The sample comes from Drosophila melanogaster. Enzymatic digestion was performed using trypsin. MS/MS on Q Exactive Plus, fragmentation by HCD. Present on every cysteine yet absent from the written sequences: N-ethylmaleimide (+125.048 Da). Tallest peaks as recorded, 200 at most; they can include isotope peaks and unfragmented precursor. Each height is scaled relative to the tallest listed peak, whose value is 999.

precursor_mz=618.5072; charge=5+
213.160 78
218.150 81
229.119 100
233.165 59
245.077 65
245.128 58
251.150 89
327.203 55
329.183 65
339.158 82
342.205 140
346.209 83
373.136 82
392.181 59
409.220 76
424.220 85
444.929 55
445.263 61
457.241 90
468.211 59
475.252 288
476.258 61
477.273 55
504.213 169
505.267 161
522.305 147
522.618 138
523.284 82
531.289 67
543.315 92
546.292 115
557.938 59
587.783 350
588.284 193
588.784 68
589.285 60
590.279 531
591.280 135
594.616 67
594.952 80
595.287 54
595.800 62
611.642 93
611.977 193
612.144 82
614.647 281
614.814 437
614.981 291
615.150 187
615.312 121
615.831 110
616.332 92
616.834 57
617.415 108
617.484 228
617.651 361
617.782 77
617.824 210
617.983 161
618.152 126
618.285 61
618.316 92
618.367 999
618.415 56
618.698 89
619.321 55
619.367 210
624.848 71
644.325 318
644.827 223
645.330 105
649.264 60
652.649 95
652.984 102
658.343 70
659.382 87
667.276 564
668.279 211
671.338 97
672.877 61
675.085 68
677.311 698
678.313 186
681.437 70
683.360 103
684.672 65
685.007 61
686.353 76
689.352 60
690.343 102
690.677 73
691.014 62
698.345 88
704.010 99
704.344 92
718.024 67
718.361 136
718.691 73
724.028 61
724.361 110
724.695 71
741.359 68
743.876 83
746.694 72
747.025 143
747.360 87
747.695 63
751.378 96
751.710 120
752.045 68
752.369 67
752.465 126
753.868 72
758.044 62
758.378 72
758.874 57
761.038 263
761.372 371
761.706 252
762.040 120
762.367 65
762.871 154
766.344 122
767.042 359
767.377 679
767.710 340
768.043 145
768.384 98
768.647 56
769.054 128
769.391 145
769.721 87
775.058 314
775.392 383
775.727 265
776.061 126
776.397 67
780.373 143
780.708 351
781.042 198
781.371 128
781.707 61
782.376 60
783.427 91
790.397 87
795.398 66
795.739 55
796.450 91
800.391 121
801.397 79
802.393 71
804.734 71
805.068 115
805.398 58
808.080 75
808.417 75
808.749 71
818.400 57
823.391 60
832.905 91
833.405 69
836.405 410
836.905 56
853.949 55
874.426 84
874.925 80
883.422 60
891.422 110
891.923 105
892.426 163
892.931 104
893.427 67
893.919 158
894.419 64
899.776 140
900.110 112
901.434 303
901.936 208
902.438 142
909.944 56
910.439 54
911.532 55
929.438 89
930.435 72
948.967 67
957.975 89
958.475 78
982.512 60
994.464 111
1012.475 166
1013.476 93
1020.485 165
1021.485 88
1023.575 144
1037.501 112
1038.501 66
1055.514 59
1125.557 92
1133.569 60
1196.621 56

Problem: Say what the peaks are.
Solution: 218.150 = y2, 346.209 = y3, 475.252 = y4, 590.279 = y5, 677.311 = y6, 339.158 = y6 2+, 790.397 = y7, 1020.485 = y9, 1133.569 = y10, 671.338 = y12 2+, 901.434 = y16 2+, 957.975 = y17 2+, 684.672 = y18 3+, 751.378 = y20 3+, 775.058 = y21 3+, 808.080 = y22 3+, 504.213 = b4, 667.276 = b5, 766.344 = b6, 1037.501 = b9, 587.783 = b10 2+, 644.325 = b11 2+, 874.426 = b15 2+, 909.944 = b16 2+, 652.649 = b17 3+, 690.343 = b18 3+, 724.028 = b19 3+, 767.042 = b20 3+, 804.734 = b21 3+, 329.183 = y3-NH3, 457.241 = y4-H2O, 892.426 = y16-H2O 2+, 948.967 = y17-H2O 2+, 649.264 = b5-H2O, 245.077 = DE internal, 251.150 = LH internal, 373.136 = DEQ internal, 392.181 = EYV internal, 409.220 = ASLH internal, 476.258 = y4 iso1, 588.284 = b10 2+ iso1, 588.784 = b10 2+ iso2, 589.285 = b10 2+ iso3, 591.280 = y5 iso1, 644.827 = b11 2+ iso1, 645.330 = b11 2+ iso2, 652.984 = b17 3+ iso1, 668.279 = b5 iso1, 678.313 = y6 iso1, 685.007 = y18 3+ iso1, 690.677 = b18 3+ iso1, 691.014 = b18 3+ iso2, 724.361 = b19 3+ iso1, 724.695 = b19 3+ iso2, 751.710 = y20 3+ iso1, 752.045 = y20 3+ iso2, 767.377 = b20 3+ iso1, 767.710 = b20 3+ iso2, 768.043 = b20 3+ iso3, 775.392 = y21 3+ iso1, 775.727 = y21 3+ iso2, 776.061 = y21 3+ iso3, 805.068 = b21 3+ iso1, 805.398 = b21 3+ iso2, 808.417 = y22 3+ iso1, 808.749 = y22 3+ iso2, 874.925 = b15 2+ iso1, 892.931 = y16-H2O 2+ iso1, 893.427 = y16-H2O 2+ iso2, 901.936 = y16 2+ iso1, 902.438 = y16 2+ iso2, 910.439 = b16 2+ iso1, 958.475 = y17 2+ iso1, 1021.485 = y9 iso1, 1038.501 = b9 iso1

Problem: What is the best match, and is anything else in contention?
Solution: KMDEYVASLHLPTFDAHLTELSDEQAK
Estimated confidence: 99%